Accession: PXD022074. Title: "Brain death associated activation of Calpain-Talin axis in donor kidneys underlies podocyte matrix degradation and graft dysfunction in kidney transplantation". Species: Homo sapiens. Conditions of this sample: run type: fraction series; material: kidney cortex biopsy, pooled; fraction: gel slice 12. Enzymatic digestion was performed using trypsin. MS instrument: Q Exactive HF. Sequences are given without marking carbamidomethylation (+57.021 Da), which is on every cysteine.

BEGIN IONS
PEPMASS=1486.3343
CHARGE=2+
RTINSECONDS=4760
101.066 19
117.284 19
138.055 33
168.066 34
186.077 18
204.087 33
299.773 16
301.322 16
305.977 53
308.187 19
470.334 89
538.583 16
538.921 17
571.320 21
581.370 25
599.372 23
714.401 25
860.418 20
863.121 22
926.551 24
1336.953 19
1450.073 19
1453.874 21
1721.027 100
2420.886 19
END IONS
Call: ALVGTFMSALEMPGISLTLLLVDEPLLK
Reliability: possible
Marked peaks: 470.33 y4, 571.32 b6-H2O, 581.37 y5-H2O, 599.37 y5, 714.40 y6, 860.42 b9-H2O, 926.55 y8, 1453.87 y13, 1721.03 y16